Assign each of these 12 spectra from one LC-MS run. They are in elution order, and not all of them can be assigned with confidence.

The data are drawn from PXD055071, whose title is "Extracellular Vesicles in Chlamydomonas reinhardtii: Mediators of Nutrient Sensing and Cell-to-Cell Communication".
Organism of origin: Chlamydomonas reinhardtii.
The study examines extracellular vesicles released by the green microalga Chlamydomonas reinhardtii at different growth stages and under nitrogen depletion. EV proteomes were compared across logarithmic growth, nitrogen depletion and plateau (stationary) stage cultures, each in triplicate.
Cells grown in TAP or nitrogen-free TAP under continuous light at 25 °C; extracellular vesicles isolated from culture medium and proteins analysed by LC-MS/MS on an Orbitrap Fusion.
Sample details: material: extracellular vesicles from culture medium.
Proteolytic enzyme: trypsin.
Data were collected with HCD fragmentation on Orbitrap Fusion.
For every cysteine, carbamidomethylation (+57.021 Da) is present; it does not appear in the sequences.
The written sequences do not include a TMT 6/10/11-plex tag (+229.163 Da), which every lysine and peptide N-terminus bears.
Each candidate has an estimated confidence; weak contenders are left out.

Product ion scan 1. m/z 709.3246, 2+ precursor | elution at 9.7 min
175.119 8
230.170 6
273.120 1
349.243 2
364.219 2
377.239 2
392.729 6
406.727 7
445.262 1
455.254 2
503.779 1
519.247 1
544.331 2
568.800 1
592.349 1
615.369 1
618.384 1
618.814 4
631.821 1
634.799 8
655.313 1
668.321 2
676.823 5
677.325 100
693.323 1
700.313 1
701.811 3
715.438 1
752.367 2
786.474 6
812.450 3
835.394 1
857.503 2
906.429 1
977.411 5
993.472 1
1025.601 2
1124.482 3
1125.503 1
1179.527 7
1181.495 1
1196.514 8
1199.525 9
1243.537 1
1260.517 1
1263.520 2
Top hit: FGGTCM(+15.99)ASADR (confidence 65%)
Observed mass: 1416.635 Da
Assigned peaks:
175.119 8 y1
230.170 6 tag ion
273.120 1 y2-NH3
349.243 2 a1
364.219 2 n/a
377.239 2 b1
392.729 6 n/a
406.727 7 n/a
445.262 1 n/a
455.254 2 n/a
503.779 1 n/a
519.247 1 y5
544.331 2 n/a
568.800 1 n/a
592.349 1 n/a
615.369 1 n/a
618.384 1 n/a
618.814 4 n/a
631.821 1 n/a
634.799 8 n/a
655.313 1 n/a
668.321 2 n/a
676.823 5 n/a
677.325 100 precursor-CH4SO^2
693.323 1 n/a
700.313 1 precursor-H2O^2
701.811 3 n/a
715.438 1 n/a
752.367 2 b5
786.474 6 n/a
812.450 3 n/a
835.394 1 b6-CH4SO
857.503 2 n/a
906.429 1 b7-CH4SO
977.411 5 y10-CH4SO
993.472 1 b8-CH4SO
1025.601 2 n/a
1124.482 3 n/a
1125.503 1 n/a
1179.527 7 b10-CH4SO
1181.495 1 n/a
1196.514 8 n/a
1199.525 9 n/a
1243.537 1 b10
1260.517 1 n/a
1263.520 2 n/a

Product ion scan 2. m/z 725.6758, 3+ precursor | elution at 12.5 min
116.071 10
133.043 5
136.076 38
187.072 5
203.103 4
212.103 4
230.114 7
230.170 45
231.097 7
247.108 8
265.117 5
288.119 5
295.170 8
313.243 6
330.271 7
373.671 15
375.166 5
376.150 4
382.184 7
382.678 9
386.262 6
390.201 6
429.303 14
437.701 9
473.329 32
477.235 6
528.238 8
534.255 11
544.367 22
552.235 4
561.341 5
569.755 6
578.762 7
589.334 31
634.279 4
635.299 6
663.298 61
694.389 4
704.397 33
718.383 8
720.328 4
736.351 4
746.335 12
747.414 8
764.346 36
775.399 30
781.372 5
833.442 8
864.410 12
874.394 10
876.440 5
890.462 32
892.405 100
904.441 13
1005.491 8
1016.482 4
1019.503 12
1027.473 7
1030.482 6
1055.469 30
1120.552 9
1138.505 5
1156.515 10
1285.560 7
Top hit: CSGETQYTEGECAKP (confidence 99%)
Chemical formula: C84[13C]8H145N21[15N]2O33S2 | Intensity explained: 77% | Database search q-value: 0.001 | Protein's organism: Chlamydomonas reinhardtii | Observed mass: 2174.006 Da | Order taken from the database: none
Assigned peaks:
116.071 10 y1
133.043 5 immonium C(cam)
136.076 38 immonium Y
187.072 5 internal GE
203.103 4 internal ET-CO
212.103 4 internal TQ-H2O
230.114 7 internal TQ
230.170 45 tag ion
231.097 7 internal ET
247.108 8 internal YT-H2O
265.117 5 internal YT
288.119 5 internal GET
295.170 8 n/a
313.243 6 n/a
330.271 7 n/a
373.671 15 n/a
375.166 5 n/a
376.150 4 n/a
382.184 7 n/a
382.678 9 n/a
386.262 6 n/a
390.201 6 b1
429.303 14 internal AK
437.701 9 n/a
473.329 32 y2
477.235 6 b2
528.238 8 n/a
534.255 11 b3
544.367 22 y3
552.235 4 n/a
561.341 5 n/a
569.755 6 n/a
578.762 7 n/a
589.334 31 internal CAK
634.279 4 n/a
635.299 6 a4
663.298 61 b4
694.389 4 n/a
704.397 33 y4
718.383 8 n/a
720.328 4 n/a
736.351 4 a5
746.335 12 b5-H2O
747.414 8 n/a
764.346 36 b5
775.399 30 n/a
781.372 5 n/a
833.442 8 y5
864.410 12 a6
874.394 10 b6-H2O
876.440 5 n/a
890.462 32 y6
892.405 100 b6
904.441 13 n/a
1005.491 8 n/a
1016.482 4 n/a
1019.503 12 y7
1027.473 7 a7
1030.482 6 b14^2
1055.469 30 b7
1120.552 9 y8
1138.505 5 b8-H2O
1156.515 10 b8
1285.560 7 b9

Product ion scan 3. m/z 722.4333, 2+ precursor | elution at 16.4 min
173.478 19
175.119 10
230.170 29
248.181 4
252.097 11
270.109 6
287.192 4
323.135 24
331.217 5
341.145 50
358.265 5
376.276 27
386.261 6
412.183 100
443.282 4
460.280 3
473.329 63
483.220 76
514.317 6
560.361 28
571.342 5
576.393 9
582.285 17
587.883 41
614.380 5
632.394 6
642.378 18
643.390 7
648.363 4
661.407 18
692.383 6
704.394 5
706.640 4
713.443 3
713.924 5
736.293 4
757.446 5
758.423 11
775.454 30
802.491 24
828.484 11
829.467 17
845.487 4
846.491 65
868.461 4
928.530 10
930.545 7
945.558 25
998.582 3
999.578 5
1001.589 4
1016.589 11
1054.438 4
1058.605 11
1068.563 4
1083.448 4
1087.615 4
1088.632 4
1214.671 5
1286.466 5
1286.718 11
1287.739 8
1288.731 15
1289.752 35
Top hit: GVGAGAPESLK (confidence 90%)
Chemical formula: C58[13C]8H112N14[15N]2O19 | Intensity explained: 17% | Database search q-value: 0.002 | Protein's organism: Chlamydomonas reinhardtii | Observed mass: 1442.852 Da | Order taken from the database: P7-E8, S9-L10
Assigned peaks:
173.478 19 n/a
175.119 10 n/a
230.170 29 tag ion
248.181 4 n/a
252.097 11 n/a
270.109 6 n/a
287.192 4 b1
323.135 24 n/a
331.217 5 n/a
341.145 50 n/a
358.265 5 a2
376.276 27 y1
386.261 6 b2
412.183 100 n/a
443.282 4 b3
460.280 3 n/a
473.329 63 n/a
483.220 76 n/a
514.317 6 b4
560.361 28 n/a
571.342 5 b5
576.393 9 y3
582.285 17 n/a
587.883 41 n/a
614.380 5 a6
632.394 6 n/a
642.378 18 b6
643.390 7 n/a
648.363 4 n/a
661.407 18 n/a
692.383 6 n/a
704.394 5 n/a
706.640 4 n/a
713.443 3 n/a
713.924 5 precursor-NH3^2
736.293 4 n/a
757.446 5 n/a
758.423 11 n/a
775.454 30 n/a
802.491 24 y5
828.484 11 n/a
829.467 17 n/a
845.487 4 n/a
846.491 65 n/a
868.461 4 n/a
928.530 10 n/a
930.545 7 y7
945.558 25 n/a
998.582 3 n/a
999.578 5 n/a
1001.589 4 y8
1016.589 11 n/a
1054.438 4 n/a
1058.605 11 y9
1068.563 4 n/a
1083.448 4 n/a
1087.615 4 n/a
1088.632 4 n/a
1214.671 5 n/a
1286.466 5 n/a
1286.718 11 n/a
1287.739 8 n/a
1288.731 15 n/a
1289.752 35 n/a

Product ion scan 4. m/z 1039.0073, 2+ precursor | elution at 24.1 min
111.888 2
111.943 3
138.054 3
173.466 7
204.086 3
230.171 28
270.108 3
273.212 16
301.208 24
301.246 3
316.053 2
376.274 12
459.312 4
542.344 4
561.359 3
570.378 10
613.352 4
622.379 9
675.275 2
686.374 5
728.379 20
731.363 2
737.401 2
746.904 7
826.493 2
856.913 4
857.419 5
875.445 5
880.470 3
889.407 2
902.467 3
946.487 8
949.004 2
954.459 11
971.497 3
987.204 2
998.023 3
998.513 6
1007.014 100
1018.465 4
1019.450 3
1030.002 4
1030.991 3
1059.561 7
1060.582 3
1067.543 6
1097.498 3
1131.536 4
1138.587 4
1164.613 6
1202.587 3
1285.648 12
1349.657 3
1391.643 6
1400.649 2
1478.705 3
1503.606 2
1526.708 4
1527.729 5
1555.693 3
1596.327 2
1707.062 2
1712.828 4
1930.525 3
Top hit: APSGADFALGCDYM(+15.99)K (confidence 99%)
Chemical formula: C85[13C]8H143N19[15N]2O28S2 | Intensity explained: 68% | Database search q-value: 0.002 | Protein's organism: Chlamydomonas reinhardtii | Observed mass: 2076.000 Da | Order taken from the database: P2-A5, G10-D12, Y13-M14
Assigned peaks:
111.888 2 n/a
111.943 3 n/a
138.054 3 n/a
173.466 7 n/a
204.086 3 n/a
230.171 28 tag ion
270.108 3 n/a
273.212 16 a1
301.208 24 b1
301.246 3 n/a
316.053 2 n/a
376.274 12 y1
459.312 4 y2-CH4SO
542.344 4 n/a
561.359 3 n/a
570.378 10 n/a
613.352 4 b5
622.379 9 y3-CH4SO
675.275 2 n/a
686.374 5 y3
728.379 20 b6
731.363 2 n/a
737.401 2 y4-CH4SO
746.904 7 n/a
826.493 2 n/a
856.913 4 n/a
857.419 5 n/a
875.445 5 b7
880.470 3 n/a
889.407 2 n/a
902.467 3 n/a
946.487 8 b8
949.004 2 n/a
954.459 11 y6-CH4SO
971.497 3 n/a
987.204 2 n/a
998.023 3 n/a
998.513 6 n/a
1007.014 100 precursor-CH4SO^2
1018.465 4 y6
1019.450 3 n/a
1030.002 4 precursor-H2O^2
1030.991 3 n/a
1059.561 7 b9
1060.582 3 n/a
1067.543 6 y7-CH4SO
1097.498 3 n/a
1131.536 4 y7
1138.587 4 n/a
1164.613 6 n/a
1202.587 3 y8
1285.648 12 y9-CH4SO
1349.657 3 y9
1391.643 6 b12
1400.649 2 n/a
1478.705 3 n/a
1503.606 2 n/a
1526.708 4 n/a
1527.729 5 n/a
1555.693 3 n/a
1596.327 2 n/a
1707.062 2 n/a
1712.828 4 n/a
1930.525 3 n/a

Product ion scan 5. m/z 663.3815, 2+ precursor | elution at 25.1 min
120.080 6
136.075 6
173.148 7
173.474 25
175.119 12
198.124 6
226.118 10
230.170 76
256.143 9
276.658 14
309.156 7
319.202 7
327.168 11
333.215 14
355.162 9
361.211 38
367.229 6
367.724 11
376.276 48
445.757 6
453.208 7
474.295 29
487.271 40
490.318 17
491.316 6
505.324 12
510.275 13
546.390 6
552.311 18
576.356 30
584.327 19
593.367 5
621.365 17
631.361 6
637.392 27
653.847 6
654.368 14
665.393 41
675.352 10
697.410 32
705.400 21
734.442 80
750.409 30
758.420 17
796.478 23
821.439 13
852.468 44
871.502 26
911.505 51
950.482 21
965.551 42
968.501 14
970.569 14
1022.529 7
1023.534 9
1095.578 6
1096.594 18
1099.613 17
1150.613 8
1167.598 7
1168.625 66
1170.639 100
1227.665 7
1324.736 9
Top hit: MLFEAEK (confidence 90%)
Chemical formula: C55[13C]8H102N10[15N]2O16S | Intensity explained: 35% | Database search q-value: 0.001 | Observed mass: 1324.748 Da | Order taken from the database: none
Assigned peaks:
120.080 6 immonium F
136.075 6 n/a
173.148 7 n/a
173.474 25 n/a
175.119 12 n/a
198.124 6 n/a
226.118 10 n/a
230.170 76 tag ion
256.143 9 n/a
276.658 14 n/a
309.156 7 n/a
319.202 7 n/a
327.168 11 n/a
333.215 14 a1
355.162 9 n/a
361.211 38 b1
367.229 6 n/a
367.724 11 n/a
376.276 48 y1
445.757 6 n/a
453.208 7 n/a
474.295 29 b2
487.271 40 n/a
490.318 17 n/a
491.316 6 n/a
505.324 12 y2
510.275 13 n/a
546.390 6 n/a
552.311 18 n/a
576.356 30 y3
584.327 19 n/a
593.367 5 a3
621.365 17 b3
631.361 6 n/a
637.392 27 n/a
653.847 6 n/a
654.368 14 precursor-H2O^2
665.393 41 n/a
675.352 10 n/a
697.410 32 n/a
705.400 21 y4
734.442 80 n/a
750.409 30 b4
758.420 17 n/a
796.478 23 n/a
821.439 13 b5
852.468 44 y5
871.502 26 n/a
911.505 51 n/a
950.482 21 b6
965.551 42 y6
968.501 14 n/a
970.569 14 n/a
1022.529 7 n/a
1023.534 9 n/a
1095.578 6 n/a
1096.594 18 n/a
1099.613 17 n/a
1150.613 8 n/a
1167.598 7 n/a
1168.625 66 n/a
1170.639 100 n/a
1227.665 7 n/a
1324.736 9 n/a

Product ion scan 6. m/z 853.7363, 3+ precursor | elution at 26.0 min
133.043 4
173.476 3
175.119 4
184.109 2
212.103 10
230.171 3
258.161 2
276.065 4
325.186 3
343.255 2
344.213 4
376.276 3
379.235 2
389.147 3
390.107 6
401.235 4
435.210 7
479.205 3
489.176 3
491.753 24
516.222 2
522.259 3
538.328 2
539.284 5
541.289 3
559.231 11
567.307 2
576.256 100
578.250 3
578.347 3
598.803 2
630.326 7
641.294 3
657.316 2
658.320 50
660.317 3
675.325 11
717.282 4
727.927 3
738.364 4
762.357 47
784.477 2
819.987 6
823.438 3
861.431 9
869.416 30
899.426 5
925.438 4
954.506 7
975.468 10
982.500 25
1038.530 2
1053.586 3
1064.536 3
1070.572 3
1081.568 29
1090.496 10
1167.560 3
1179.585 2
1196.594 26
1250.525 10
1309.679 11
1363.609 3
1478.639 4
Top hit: NGPCPNLVDLCDNVSVPGSCR (confidence 99%)
Chemical formula: C101[13C]4H172N31[15N]O36S3 | Intensity explained: 81% | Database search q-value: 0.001 | Protein's organism: Chlamydomonas reinhardtii | Observed mass: 2558.187 Da | Order taken from the database: P3-C4, P5-N6, G18-C20
Assigned peaks:
133.043 4 immonium C(cam)
173.476 3 n/a
175.119 4 y1
184.109 2 internal PN-CO
212.103 10 internal PN
230.171 3 tag ion
258.161 2 n/a
276.065 4 internal CD
325.186 3 internal PNL
343.255 2 n/a
344.213 4 b1
376.276 3 n/a
379.235 2 n/a
389.147 3 internal DLC
390.107 6 internal CDN
401.235 4 b2
435.210 7 n/a
479.205 3 y4
489.176 3 internal CDNV
491.753 24 n/a
516.222 2 n/a
522.259 3 n/a
538.328 2 n/a
539.284 5 internal PNLVD
541.289 3 n/a
559.231 11 y5-NH3
567.307 2 n/a
576.256 100 y5
578.250 3 n/a
578.347 3 n/a
598.803 2 n/a
630.326 7 a4
641.294 3 b4-NH3
657.316 2 y6-H2O
658.320 50 b4
660.317 3 n/a
675.325 11 y6
717.282 4 n/a
727.927 3 n/a
738.364 4 n/a
762.357 47 y7
784.477 2 n/a
819.987 6 n/a
823.438 3 n/a
861.431 9 y8
869.416 30 b6
899.426 5 n/a
925.438 4 n/a
954.506 7 a7
975.468 10 y9
982.500 25 b7
1038.530 2 n/a
1053.586 3 n/a
1064.536 3 b8-NH3
1070.572 3 n/a
1081.568 29 b8
1090.496 10 y10
1167.560 3 n/a
1179.585 2 n/a
1196.594 26 b9
1250.525 10 y11
1309.679 11 b10
1363.609 3 y12
1478.639 4 y13

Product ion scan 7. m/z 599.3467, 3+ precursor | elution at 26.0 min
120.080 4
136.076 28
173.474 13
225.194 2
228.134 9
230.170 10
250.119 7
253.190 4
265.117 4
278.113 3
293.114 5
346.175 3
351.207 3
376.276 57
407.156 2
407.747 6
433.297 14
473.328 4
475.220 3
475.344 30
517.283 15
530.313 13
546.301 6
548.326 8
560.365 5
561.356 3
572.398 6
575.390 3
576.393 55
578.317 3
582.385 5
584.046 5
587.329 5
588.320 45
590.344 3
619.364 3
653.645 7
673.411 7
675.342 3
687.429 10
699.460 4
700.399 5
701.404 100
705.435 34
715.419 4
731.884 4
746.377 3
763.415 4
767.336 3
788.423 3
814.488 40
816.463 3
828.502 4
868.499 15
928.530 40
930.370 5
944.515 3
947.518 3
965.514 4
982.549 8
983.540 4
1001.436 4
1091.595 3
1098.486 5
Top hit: ATDALLNYETVK (confidence 99%)
Chemical formula: C75[13C]8H136N16[15N]2O25 | Intensity explained: 74% | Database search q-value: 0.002 | Protein's organism: Chlamydomonas reinhardtii | Observed mass: 1795.018 Da | Order taken from the database: A1-D3
Assigned peaks:
120.080 4 n/a
136.076 28 immonium Y
173.474 13 n/a
225.194 2 n/a
228.134 9 internal LN
230.170 10 tag ion
250.119 7 internal NY-CO
253.190 4 n/a
265.117 4 internal YE-CO
278.113 3 internal NY
293.114 5 internal YE
346.175 3 n/a
351.207 3 n/a
376.276 57 y1
407.156 2 internal NYE
407.747 6 n/a
433.297 14 n/a
473.328 4 n/a
475.220 3 n/a
475.344 30 y2
517.283 15 b3
530.313 13 n/a
546.301 6 n/a
548.326 8 n/a
560.365 5 n/a
561.356 3 n/a
572.398 6 n/a
575.390 3 n/a
576.393 55 y3
578.317 3 n/a
582.385 5 n/a
584.046 5 n/a
587.329 5 n/a
588.320 45 b4
590.344 3 n/a
619.364 3 n/a
653.645 7 n/a
673.411 7 a5
675.342 3 n/a
687.429 10 y4-H2O
699.460 4 n/a
700.399 5 n/a
701.404 100 b5
705.435 34 y4
715.419 4 n/a
731.884 4 n/a
746.377 3 n/a
763.415 4 n/a
767.336 3 n/a
788.423 3 n/a
814.488 40 b6
816.463 3 n/a
828.502 4 n/a
868.499 15 y5
928.530 40 b7
930.370 5 n/a
944.515 3 n/a
947.518 3 n/a
965.514 4 y6-NH3
982.549 8 y6
983.540 4 n/a
1001.436 4 n/a
1091.595 3 b8
1098.486 5 n/a

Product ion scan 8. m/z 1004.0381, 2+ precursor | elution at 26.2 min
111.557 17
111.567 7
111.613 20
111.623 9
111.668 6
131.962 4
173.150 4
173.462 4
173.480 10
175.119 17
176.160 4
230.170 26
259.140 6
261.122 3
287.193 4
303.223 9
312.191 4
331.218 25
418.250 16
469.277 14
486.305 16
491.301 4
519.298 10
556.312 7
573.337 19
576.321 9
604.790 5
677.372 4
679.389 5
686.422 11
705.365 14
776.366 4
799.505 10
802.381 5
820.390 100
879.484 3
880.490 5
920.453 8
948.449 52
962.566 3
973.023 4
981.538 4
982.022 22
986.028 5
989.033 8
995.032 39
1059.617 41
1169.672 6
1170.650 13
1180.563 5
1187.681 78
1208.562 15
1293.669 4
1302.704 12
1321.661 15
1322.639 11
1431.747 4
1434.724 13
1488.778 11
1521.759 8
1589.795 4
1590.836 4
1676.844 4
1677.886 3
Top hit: TSTGEDQPYLLSPLTR (confidence 99%)
Chemical formula: C85[13C]4H144N21[15N]O30 | Intensity explained: 79% | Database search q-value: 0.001 | Protein's organism: Chlamydomonas reinhardtii | Observed mass: 2006.062 Da | Order taken from the database: P13-T15
Assigned peaks:
111.557 17 n/a
111.567 7 n/a
111.613 20 n/a
111.623 9 n/a
111.668 6 n/a
131.962 4 n/a
173.150 4 n/a
173.462 4 n/a
173.480 10 n/a
175.119 17 y1
176.160 4 n/a
230.170 26 tag ion
259.140 6 y2-NH3
261.122 3 internal PY
287.193 4 n/a
303.223 9 a1
312.191 4 internal PLT
331.218 25 b1
418.250 16 b2
469.277 14 y4-NH3
486.305 16 y4
491.301 4 a3
519.298 10 b3
556.312 7 y5-NH3
573.337 19 y5
576.321 9 b4
604.790 5 n/a
677.372 4 a5
679.389 5 n/a
686.422 11 y6
705.365 14 b5
776.366 4 n/a
799.505 10 y7
802.381 5 b6-H2O
820.390 100 b6
879.484 3 n/a
880.490 5 n/a
920.453 8 a7
948.449 52 b7
962.566 3 y8
973.023 4 n/a
981.538 4 n/a
982.022 22 n/a
986.028 5 n/a
989.033 8 n/a
995.032 39 precursor-H2O^2
1059.617 41 y9
1169.672 6 y10-H2O
1170.650 13 y10-NH3
1180.563 5 a9
1187.681 78 y10
1208.562 15 b9
1293.669 4 n/a
1302.704 12 y11
1321.661 15 b10
1322.639 11 n/a
1431.747 4 y12
1434.724 13 b11
1488.778 11 y13
1521.759 8 b12
1589.795 4 n/a
1590.836 4 n/a
1676.844 4 y15
1677.886 3 n/a

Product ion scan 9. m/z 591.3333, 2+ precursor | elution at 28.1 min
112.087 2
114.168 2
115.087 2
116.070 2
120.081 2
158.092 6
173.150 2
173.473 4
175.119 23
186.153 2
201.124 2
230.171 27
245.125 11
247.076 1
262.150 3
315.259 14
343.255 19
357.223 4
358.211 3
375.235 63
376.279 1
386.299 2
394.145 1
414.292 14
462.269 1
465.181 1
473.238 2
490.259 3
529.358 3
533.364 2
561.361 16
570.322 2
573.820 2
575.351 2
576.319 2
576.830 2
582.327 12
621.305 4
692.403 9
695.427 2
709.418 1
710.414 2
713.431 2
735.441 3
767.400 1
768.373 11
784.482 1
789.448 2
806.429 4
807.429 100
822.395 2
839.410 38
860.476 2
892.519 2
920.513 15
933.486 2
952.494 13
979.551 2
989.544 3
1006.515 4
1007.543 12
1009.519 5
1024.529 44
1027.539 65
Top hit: IAFMDLSR (confidence 98%)
Chemical formula: C50[13C]4H89N12[15N]O14S | Intensity explained: 70% | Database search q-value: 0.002 | Protein's organism: Chlamydomonas reinhardtii | Observed mass: 1180.652 Da | Order taken from the database: none
Assigned peaks:
112.087 2 immonium R-NH3
114.168 2 n/a
115.087 2 n/a
116.070 2 n/a
120.081 2 immonium F
158.092 6 y1-NH3
173.150 2 n/a
173.473 4 n/a
175.119 23 y1
186.153 2 n/a
201.124 2 internal LS
230.171 27 tag ion
245.125 11 y2-NH3
247.076 1 internal MD
262.150 3 y2
315.259 14 a1
343.255 19 b1
357.223 4 y3-H2O
358.211 3 y3-NH3
375.235 63 y3
376.279 1 n/a
386.299 2 a2
394.145 1 internal FMD
414.292 14 b2
462.269 1 n/a
465.181 1 internal AFMD
473.238 2 y4-NH3
490.259 3 y4
529.358 3 n/a
533.364 2 a3
561.361 16 b3
570.322 2 n/a
573.820 2 n/a
575.351 2 n/a
576.319 2 n/a
576.830 2 n/a
582.327 12 precursor-H2O^2
621.305 4 y5
692.403 9 b4
695.427 2 n/a
709.418 1 n/a
710.414 2 n/a
713.431 2 n/a
735.441 3 n/a
767.400 1 n/a
768.373 11 y6
784.482 1 n/a
789.448 2 n/a
806.429 4 n/a
807.429 100 b5
822.395 2 n/a
839.410 38 y7
860.476 2 n/a
892.519 2 a6
920.513 15 b6
933.486 2 n/a
952.494 13 n/a
979.551 2 a7
989.544 3 b7-H2O
1006.515 4 n/a
1007.543 12 b7
1009.519 5 n/a
1024.529 44 n/a
1027.539 65 n/a

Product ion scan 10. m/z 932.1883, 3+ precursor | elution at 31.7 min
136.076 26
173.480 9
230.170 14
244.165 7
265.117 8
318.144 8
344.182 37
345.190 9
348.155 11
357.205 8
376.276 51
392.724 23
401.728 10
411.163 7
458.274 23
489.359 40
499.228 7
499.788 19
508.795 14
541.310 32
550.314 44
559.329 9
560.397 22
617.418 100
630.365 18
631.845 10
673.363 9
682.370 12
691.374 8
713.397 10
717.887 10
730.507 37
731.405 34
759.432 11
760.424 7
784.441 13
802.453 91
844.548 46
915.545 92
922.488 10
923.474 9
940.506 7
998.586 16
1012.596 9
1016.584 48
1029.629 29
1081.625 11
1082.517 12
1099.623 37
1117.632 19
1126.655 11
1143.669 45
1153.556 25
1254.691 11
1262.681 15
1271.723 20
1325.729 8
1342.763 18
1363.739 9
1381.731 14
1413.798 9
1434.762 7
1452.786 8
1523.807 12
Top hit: DLTATALTTYTAAQNNANLGALK (confidence 99%)
Chemical formula: C116[13C]8H206N30[15N]2O40 | Intensity explained: 75% | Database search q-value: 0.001 | Protein's organism: Chlamydomonas reinhardtii | Observed mass: 2793.543 Da | Order taken from the database: D1-L2, Y10-T11, N16-A17
Assigned peaks:
136.076 26 immonium Y
173.480 9 n/a
230.170 14 tag ion
244.165 7 n/a
265.117 8 internal TY
318.144 8 n/a
344.182 37 n/a
345.190 9 n/a
348.155 11 n/a
357.205 8 n/a
376.276 51 y1
392.724 23 n/a
401.728 10 n/a
411.163 7 n/a
458.274 23 b2
489.359 40 y2
499.228 7 n/a
499.788 19 n/a
508.795 14 n/a
541.310 32 b3-H2O
550.314 44 n/a
559.329 9 b3
560.397 22 y3
617.418 100 y4
630.365 18 b4
631.845 10 n/a
673.363 9 n/a
682.370 12 n/a
691.374 8 n/a
713.397 10 b5-H2O
717.887 10 n/a
730.507 37 y5
731.405 34 b5
759.432 11 n/a
760.424 7 n/a
784.441 13 b6-H2O
802.453 91 b6
844.548 46 y6
915.545 92 b7
922.488 10 n/a
923.474 9 n/a
940.506 7 y16^2
998.586 16 b8-H2O
1012.596 9 y8-NH3
1016.584 48 b8
1029.629 29 y8
1081.625 11 n/a
1082.517 12 n/a
1099.623 37 b9-H2O
1117.632 19 b9
1126.655 11 y9-NH3
1143.669 45 y9
1153.556 25 n/a
1254.691 11 y10-NH3
1262.681 15 b10-H2O
1271.723 20 y10
1325.729 8 y11-NH3
1342.763 18 y11
1363.739 9 b11-H2O
1381.731 14 b11
1413.798 9 y12
1434.762 7 b12-H2O
1452.786 8 b12
1523.807 12 b13

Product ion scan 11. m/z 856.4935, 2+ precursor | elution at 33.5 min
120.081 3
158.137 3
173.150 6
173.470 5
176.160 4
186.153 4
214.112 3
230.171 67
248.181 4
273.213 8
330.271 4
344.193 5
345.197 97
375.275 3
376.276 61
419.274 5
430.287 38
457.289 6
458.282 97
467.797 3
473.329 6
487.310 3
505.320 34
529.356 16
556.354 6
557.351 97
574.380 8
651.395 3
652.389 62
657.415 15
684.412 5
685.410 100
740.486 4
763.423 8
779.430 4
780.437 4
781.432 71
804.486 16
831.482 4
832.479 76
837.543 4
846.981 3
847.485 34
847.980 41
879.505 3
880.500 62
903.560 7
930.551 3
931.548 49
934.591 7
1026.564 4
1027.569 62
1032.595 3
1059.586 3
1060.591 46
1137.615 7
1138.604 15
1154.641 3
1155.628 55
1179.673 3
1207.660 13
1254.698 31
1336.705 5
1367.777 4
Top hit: DIVQFVEFEK (confidence 90%)
Chemical formula: C75[13C]8H128N14[15N]2O22 | Intensity explained: 90% | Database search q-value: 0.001 | Protein's organism: Chlamydomonas reinhardtii | Observed mass: 1710.972 Da | Order taken from the database: none
Assigned peaks:
120.081 3 immonium F
158.137 3 n/a
173.150 6 n/a
173.470 5 n/a
176.160 4 n/a
186.153 4 n/a
214.112 3 n/a
230.171 67 tag ion
248.181 4 n/a
273.213 8 n/a
330.271 4 n/a
344.193 5 n/a
345.197 97 b1
375.275 3 n/a
376.276 61 y1
419.274 5 n/a
430.287 38 a2
457.289 6 n/a
458.282 97 b2
467.797 3 n/a
473.329 6 n/a
487.310 3 y2-H2O
505.320 34 y2
529.356 16 a3
556.354 6 n/a
557.351 97 b3
574.380 8 n/a
651.395 3 n/a
652.389 62 y3
657.415 15 a4
684.412 5 n/a
685.410 100 b4
740.486 4 n/a
763.423 8 y4-H2O
779.430 4 n/a
780.437 4 n/a
781.432 71 y4
804.486 16 a5
831.482 4 n/a
832.479 76 b5
837.543 4 n/a
846.981 3 n/a
847.485 34 precursor-H2O^2
847.980 41 precursor-NH3^2
879.505 3 n/a
880.500 62 y5
903.560 7 n/a
930.551 3 n/a
931.548 49 b6
934.591 7 n/a
1026.564 4 n/a
1027.569 62 y6
1032.595 3 a7
1059.586 3 n/a
1060.591 46 b7
1137.615 7 y7-H2O
1138.604 15 y7-NH3
1154.641 3 n/a
1155.628 55 y7
1179.673 3 n/a
1207.660 13 b8
1254.698 31 y8
1336.705 5 b9
1367.777 4 y9

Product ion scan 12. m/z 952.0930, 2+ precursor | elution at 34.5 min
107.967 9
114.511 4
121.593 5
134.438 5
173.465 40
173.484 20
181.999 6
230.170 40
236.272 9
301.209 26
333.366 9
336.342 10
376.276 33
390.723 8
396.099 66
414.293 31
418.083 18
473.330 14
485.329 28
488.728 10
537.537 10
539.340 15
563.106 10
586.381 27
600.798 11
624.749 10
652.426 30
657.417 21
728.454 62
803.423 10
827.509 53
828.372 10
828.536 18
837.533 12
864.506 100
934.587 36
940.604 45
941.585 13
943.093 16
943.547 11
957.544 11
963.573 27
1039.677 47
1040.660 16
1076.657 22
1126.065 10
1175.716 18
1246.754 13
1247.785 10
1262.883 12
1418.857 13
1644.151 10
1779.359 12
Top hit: no peptide assigned
Observed mass: 1902.171 Da